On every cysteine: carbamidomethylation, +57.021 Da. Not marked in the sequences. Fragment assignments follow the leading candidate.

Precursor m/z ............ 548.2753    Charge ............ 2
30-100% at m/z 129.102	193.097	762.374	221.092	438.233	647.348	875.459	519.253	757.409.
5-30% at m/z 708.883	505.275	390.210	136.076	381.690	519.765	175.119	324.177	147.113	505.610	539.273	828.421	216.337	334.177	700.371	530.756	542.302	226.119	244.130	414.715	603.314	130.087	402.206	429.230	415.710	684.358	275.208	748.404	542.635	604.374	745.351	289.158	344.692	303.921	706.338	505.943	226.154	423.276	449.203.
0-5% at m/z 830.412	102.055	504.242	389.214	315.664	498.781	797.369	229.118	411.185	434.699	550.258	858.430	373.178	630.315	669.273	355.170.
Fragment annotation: 175.119 is y1 +R; 289.158 is y2 +N; 390.210 is y3 +T; 519.253 is y4 +E; 647.348 is y5 +K; 324.177 is y5++; 762.374 is y6 +D; 381.690 is y6++; 875.459 is y7 +L; 438.233 is y7++; 519.765 is y8++ +Y; 221.092 is b2 +GY; 334.177 is b3 +L; 449.203 is b4 +D; 706.338 is b6 +KE; 630.315 is y5-NH3; 315.664 is y5-NH3++; 745.351 is y6-NH3; 858.430 is y7-NH3; 429.230 is y7-H2O++; 193.097 is a2; 539.273 is precursor-H2O++; 229.118 is internal-LD; 244.130 is internal-DK; 102.055 is imm E; 136.076 is imm Y
Suggested sequence: GYLDKETNR
How sure: 0.99
Modified residues: none
Explained intensity: 60%
Protein match: Plectin (Plec, Q9QXS1)
Protein positions: 3305-3313
Precursor neutral mass: 1094.536 Da
Residues whose order the peaks leave open: none

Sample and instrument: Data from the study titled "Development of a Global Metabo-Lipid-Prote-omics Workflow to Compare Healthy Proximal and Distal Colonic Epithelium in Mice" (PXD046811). The specimen is from Mus musculus. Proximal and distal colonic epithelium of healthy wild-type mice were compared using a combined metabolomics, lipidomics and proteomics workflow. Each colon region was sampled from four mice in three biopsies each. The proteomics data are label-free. Conditions of this sample: genotype: wild type; health: healthy. For digestion, trypsin was used. MS/MS on Q Exactive HF-X, fragmentation by HCD.